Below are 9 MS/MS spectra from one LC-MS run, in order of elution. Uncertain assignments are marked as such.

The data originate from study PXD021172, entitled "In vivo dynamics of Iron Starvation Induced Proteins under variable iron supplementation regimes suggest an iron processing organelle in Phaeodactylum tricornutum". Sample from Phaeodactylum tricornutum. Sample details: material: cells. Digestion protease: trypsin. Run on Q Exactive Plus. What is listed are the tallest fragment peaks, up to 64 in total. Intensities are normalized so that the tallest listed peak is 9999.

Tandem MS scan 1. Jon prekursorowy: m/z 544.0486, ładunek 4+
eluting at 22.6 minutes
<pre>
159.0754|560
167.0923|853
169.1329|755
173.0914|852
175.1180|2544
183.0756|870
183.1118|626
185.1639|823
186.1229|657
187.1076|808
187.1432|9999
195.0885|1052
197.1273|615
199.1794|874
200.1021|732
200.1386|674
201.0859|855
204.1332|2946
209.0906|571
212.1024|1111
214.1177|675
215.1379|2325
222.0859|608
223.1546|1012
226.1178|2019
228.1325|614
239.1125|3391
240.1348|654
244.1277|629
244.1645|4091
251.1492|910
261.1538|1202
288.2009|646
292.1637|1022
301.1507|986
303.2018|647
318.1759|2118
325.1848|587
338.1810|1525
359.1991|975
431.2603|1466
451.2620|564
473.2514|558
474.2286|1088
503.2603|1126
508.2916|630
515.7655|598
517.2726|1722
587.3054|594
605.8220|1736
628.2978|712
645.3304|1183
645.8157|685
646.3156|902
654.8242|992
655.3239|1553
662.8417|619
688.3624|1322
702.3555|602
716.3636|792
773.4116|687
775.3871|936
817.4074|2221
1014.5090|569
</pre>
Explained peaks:
- 186.1229: y(1)-H2O
- 187.1076: y(1)-NH3
- 204.1332: y(1)
- 239.1125: b(2)
- 301.1507: y(2)-NH3
- 318.1759: y(2)
- 338.1810: b(3)
- 431.2603: y(3)
- 451.2620: b(4)
Assignment: THVILHSNQKDENLLINK(+57.02) [unlikely]

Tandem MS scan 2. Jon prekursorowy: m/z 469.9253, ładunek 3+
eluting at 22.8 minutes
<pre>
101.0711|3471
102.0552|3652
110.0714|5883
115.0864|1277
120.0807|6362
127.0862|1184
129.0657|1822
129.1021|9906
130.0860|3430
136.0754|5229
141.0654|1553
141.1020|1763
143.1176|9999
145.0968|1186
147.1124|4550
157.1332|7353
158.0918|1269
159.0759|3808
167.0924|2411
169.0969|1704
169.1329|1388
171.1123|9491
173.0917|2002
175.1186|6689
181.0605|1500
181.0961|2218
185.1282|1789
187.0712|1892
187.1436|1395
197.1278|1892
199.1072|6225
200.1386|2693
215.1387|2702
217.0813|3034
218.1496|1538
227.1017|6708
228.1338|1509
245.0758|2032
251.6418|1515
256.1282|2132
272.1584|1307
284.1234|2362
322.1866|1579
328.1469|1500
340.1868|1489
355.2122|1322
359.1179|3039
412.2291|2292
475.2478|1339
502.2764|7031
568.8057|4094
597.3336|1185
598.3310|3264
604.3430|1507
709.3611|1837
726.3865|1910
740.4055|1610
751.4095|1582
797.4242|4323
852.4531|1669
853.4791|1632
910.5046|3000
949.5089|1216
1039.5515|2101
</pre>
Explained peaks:
- 101.0711: imm(Q)
- 102.0552: imm(E)
- 110.0714: imm(H)
- 129.1021: y(1)-H2O
- 130.0860: y(1)-NH3
- 143.1176: a(2)
- 147.1124: y(1)
- 171.1123: b(2)
- 200.1386: y(2)-H2O
- 218.1496: y(2)
- 272.1584: b(3)
- 328.1469: internal TPE
- 340.1868: internal PEI
- 412.2291: y(3)
- 568.8057: y(10)++
- 598.3310: y(5)
- 709.3611: y(6)-NH3
- 726.3865: y(6)
- 797.4242: y(7)
- 910.5046: y(8)
- 1039.5515: y(9)
Assignment: VATPEIAQSVH(+57.02)AK [likely]

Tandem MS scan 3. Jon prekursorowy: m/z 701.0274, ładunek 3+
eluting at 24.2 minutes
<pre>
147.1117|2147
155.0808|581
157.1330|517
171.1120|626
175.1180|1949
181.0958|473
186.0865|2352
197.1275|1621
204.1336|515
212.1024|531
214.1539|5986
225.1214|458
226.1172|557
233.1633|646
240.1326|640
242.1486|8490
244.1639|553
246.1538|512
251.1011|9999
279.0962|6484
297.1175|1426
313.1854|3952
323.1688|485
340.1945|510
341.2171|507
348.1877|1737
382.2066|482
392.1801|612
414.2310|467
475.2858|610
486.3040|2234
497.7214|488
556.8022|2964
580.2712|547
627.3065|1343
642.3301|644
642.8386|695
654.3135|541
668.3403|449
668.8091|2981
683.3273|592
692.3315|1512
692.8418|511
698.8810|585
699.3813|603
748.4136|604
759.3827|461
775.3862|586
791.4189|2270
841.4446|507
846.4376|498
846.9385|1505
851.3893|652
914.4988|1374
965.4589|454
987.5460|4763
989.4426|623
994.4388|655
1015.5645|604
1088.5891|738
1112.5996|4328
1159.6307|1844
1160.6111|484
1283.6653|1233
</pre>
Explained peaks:
- 147.1117: y(1)
- 251.1011: a(2)
- 279.0962: b(2)
- 340.1945: internal KPN
- 382.2066: internal IGNP
- 392.1801: b(3)
- 486.3040: y(4)
- 556.8022: y(10)++
- 627.3065: internal PTGAD(+57.02)K
- 642.3301: y(12)++
- 698.8810: y(13)++
- 699.3813: y(13)++ isotope
- 791.4189: y(15)++
- 846.4376: y(16)-H2O++
- 846.9385: y(16)-NH3++
- 914.4988: y(8)
- 1015.5645: y(9)
- 1112.5996: y(10)
- 1283.6653: y(12)
Assignment: DYLQGQIGNPTGAD(+57.02)KPNKK [possible]; or DYLQGQIGNPTGADK(+57.02)PNKK [unlikely]
Positional isomers that this scan does not fully resolve.

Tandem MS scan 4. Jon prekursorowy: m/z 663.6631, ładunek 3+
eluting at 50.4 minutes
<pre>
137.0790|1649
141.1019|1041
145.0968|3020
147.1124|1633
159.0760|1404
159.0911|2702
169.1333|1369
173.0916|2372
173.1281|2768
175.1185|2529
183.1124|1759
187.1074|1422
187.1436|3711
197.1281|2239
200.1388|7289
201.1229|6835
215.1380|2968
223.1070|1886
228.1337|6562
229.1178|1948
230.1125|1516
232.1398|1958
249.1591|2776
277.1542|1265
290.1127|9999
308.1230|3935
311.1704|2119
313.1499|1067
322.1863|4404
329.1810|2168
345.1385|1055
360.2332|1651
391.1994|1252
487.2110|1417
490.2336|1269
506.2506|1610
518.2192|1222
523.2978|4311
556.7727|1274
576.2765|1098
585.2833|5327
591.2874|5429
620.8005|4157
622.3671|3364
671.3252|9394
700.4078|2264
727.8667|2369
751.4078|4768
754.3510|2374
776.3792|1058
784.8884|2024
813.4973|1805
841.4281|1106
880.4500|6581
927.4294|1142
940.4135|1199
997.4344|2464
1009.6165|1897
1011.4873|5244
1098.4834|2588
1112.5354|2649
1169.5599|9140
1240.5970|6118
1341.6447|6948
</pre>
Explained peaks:
- 145.0968: internal TA-CO
- 159.0760: internal GT
- 173.0916: internal TA
- 175.1185: y(1)
- 187.1436: internal IT-CO
- 197.1281: internal IT-H2O
- 200.1388: internal LN-CO
- 201.1229: internal EV-CO
- 215.1380: internal IT
- 228.1337: internal LN
- 229.1178: internal EV
- 230.1125: internal TAG
- 249.1591: internal YL-CO
- 277.1542: internal YL
- 290.1127: b(3)-H2O
- 308.1230: b(3)
- 311.1704: internal NIT-H2O
- 329.1810: internal NIT
- 360.2332: y(2)
- 391.1994: internal YLN
- 506.2506: y(7)++
- 518.2192: b(5)-NH3
- 523.2978: y(3)
- 556.7727: y(8)++
- 576.2765: y(9)-H2O++
- 585.2833: y(9)++
- 620.8005: y(10)++
- 622.3671: y(4)
- 671.3252: y(11)++
- 727.8667: y(12)++
- 751.4078: y(5)
- 776.3792: y(13)-NH3++
- 784.8884: y(13)++
- 841.4281: y(14)++
- 880.4500: y(6)
- 1011.4873: y(7)
- 1112.5354: y(8)
- 1169.5599: y(9)
- 1240.5970: y(10)
- 1341.6447: y(11)
Assignment: GSYLNITAGTMEEVYK(+57.02)R [likely]

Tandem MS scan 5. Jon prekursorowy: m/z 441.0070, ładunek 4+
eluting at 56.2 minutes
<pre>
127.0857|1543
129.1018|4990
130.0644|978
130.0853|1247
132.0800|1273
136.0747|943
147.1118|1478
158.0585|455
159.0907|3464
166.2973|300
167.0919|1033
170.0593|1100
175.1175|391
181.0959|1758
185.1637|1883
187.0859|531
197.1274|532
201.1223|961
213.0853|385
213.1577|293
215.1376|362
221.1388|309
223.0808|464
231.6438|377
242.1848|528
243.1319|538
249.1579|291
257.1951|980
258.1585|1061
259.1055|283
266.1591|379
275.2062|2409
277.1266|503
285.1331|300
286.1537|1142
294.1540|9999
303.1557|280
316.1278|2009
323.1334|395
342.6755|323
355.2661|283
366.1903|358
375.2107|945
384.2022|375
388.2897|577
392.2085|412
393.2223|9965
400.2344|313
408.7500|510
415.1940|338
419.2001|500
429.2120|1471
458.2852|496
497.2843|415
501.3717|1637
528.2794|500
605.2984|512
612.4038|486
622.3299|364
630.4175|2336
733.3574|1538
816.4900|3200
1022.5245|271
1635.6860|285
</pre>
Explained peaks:
- 129.1018: y(1)-H2O
- 130.0853: y(1)-NH3
- 147.1118: y(1)
- 159.0907: imm(W)
- 185.1637: internal LV-CO
- 197.1274: internal VP
- 213.0853: internal PD
- 213.1577: internal LV
- 215.1376: internal EL-CO
- 242.1848: internal IK
- 243.1319: internal EL
- 257.1951: y(2)-H2O
- 258.1585: internal VW-CO
- 266.1591: a(2)
- 275.2062: y(2)
- 286.1537: internal VW
- 294.1540: b(2)
- 303.1557: b(5)++
- 316.1278: internal WE
- 355.2661: internal LIK
- 375.2107: b(3)-H2O
- 388.2897: y(3)
- 393.2223: b(3)
- 400.2344: y(6)-NH3++
- 408.7500: y(6)++
- 415.1940: internal VWE
- 429.2120: internal WEL
- 458.2852: y(7)++
- 501.3717: y(4)
- 528.2794: internal LVWE
- 605.2984: b(5)
- 612.4038: y(5)-H2O
- 630.4175: y(5)
- 733.3574: b(6)
- 816.4900: y(6)
Assignment: VH(+57.02)VPDQLVWELIKK [possible]; or (+57.02)-VHVPDQLVWELIKK [unlikely]
Positional isomers that this scan does not fully resolve.

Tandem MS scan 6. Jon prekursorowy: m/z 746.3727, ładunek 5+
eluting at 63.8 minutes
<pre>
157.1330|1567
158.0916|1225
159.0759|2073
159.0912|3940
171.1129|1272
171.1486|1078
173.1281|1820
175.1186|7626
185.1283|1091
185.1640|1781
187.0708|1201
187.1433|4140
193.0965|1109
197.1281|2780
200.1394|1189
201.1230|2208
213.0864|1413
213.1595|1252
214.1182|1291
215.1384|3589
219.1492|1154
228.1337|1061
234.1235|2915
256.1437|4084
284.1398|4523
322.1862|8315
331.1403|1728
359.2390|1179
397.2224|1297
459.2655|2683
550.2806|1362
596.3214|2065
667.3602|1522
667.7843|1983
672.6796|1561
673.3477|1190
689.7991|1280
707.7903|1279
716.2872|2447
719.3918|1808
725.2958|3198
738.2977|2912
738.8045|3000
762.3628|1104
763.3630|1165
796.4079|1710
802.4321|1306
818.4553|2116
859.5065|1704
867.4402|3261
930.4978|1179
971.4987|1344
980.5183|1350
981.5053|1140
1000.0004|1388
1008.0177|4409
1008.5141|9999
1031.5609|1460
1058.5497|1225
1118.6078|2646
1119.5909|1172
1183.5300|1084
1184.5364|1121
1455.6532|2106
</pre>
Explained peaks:
- 158.0916: y(1)-NH3
- 159.0759: a(2)
- 159.0912: imm(W)
- 175.1186: y(1)
- 187.0708: b(2)
- 228.1337: internal AGV
- 331.1403: internal GLC(+57.02)
- 397.2224: internal PWL
- 459.2655: y(5)
- 596.3214: y(6)
- 667.3602: y(7)
- 796.4079: y(8)
- 867.4402: y(9)
- 980.5183: y(10)
- 1008.0177: y(19)++
- 1008.5141: y(19)++ isotope
Assignment: GEPWLTIVGLC(+57.02)AIMD(+57.02)PPRPEC(+57.02)VQAIAEAHGAGVR [unlikely]; or GEPWLTIVGLC(+57.02)AIM(+57.02)DPPRPEC(+57.02)VQAIAEAHGAGVR [unlikely]
Positional isomers that this scan does not fully resolve.

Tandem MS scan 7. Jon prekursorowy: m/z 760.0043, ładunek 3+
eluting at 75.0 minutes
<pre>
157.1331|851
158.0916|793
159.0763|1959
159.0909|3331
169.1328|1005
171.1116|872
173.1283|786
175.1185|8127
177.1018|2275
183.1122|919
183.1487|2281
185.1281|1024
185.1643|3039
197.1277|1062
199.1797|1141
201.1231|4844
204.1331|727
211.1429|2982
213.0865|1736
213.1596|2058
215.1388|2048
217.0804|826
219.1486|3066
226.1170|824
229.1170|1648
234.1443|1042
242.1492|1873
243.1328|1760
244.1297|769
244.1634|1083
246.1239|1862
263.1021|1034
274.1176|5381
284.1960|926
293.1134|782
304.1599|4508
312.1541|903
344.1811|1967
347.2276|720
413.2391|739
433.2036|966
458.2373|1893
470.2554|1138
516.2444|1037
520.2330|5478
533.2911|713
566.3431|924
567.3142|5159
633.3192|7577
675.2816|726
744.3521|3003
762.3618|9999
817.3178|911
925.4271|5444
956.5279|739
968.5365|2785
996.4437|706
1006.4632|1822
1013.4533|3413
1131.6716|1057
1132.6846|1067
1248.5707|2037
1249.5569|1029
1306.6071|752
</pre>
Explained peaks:
- 158.0916: y(1)-NH3
- 175.1185: y(1)
- 219.1486: a(2)
- 304.1599: b(3)
- 433.2036: y(3)
- 520.2330: y(4)
- 633.3192: y(5)
- 744.3521: y(6)-H2O
- 762.3618: y(6)
- 925.4271: y(7)
- 996.4437: b(8)
Assignment: FVGLMFD(+57.02)EDNQYELSEER [unlikely]; or FVGLMFDE(+57.02)DNQYELSEER [unlikely]; or (+57.02)-FVGLMFDEDNQYELSEER [unlikely]; or FVGLM(+57.02)FDEDNQYELSEER [unlikely]
Positional isomers that this scan does not fully resolve.

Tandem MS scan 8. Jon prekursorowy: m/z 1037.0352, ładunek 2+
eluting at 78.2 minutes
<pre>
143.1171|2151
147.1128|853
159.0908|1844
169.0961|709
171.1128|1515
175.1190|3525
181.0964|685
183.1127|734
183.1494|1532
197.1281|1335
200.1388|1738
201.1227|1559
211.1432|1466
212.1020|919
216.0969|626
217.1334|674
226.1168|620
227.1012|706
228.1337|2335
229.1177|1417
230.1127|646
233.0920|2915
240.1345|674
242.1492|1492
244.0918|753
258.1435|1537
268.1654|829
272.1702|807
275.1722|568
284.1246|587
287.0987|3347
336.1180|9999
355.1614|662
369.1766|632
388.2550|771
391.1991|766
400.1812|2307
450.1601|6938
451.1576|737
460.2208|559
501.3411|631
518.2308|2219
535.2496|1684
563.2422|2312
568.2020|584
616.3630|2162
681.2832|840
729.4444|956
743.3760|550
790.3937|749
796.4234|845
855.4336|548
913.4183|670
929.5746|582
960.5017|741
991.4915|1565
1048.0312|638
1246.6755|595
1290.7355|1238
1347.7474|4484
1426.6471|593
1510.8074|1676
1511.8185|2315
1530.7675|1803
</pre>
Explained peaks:
- 147.1128: y(1)
- 258.1435: y(2)-NH3
- 275.1722: y(2)
- 336.1180: b(2)
- 388.2550: y(3)
- 391.1991: internal NLY
- 450.1601: b(3)
- 501.3411: y(4)
- 535.2496: a(4)
- 563.2422: b(4)
- 616.3630: y(5)
- 729.4444: y(6)
- 929.5746: y(8)
- 1290.7355: y(11)
- 1347.7474: y(12)
- 1510.8074: y(13)
- 1511.8185: y(13) isotope
Assignment: (+57.02)-YDNLYGPTYTVLDLLQK [possible]; or YD(+57.02)NLYGPTYTVLDLLQK [unlikely]
Positional isomers that this scan does not fully resolve.

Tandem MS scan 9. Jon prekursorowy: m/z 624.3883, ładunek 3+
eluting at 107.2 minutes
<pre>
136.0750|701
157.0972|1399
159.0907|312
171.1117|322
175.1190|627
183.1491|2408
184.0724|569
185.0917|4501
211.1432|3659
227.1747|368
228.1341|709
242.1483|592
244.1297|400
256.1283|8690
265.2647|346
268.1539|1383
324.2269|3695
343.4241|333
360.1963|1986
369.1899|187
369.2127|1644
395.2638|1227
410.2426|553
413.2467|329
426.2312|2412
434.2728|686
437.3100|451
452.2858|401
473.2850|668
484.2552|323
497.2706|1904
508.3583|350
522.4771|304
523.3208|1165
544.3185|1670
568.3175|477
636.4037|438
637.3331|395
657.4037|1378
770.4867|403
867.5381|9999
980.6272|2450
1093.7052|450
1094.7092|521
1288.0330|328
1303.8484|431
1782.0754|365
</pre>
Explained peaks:
- 157.0972: a(2)
- 171.1117: internal VA
- 175.1190: y(1)
- 183.1491: internal PL-CO
- 185.0917: b(2)
- 211.1432: internal PL
- 227.1747: internal LL
- 228.1341: a(3)
- 242.1483: internal ALG
- 256.1283: b(3)
- 324.2269: internal PLL
- 360.1963: y(4)
- 369.2127: b(4)
- 395.2638: internal APLL
- 426.2312: b(5)
- 434.2728: y(9)++
- 437.3100: internal PLLL
- 473.2850: y(5)
- 497.2706: b(6)
- 544.3185: y(6)
- 657.4037: y(7)
- 770.4867: y(8)
- 867.5381: y(9)
- 980.6272: y(10)
- 1093.7052: y(11)
- 1094.7092: y(11) isotope
- 1303.8484: y(13)
Assignment: (+27.99)-GVALGAAPLLLPLLALGAGR [probable]
Modified residues: formylation on the N-terminus | Precursor error: +1.4 ppm | Share of listed intensity explained: 85% | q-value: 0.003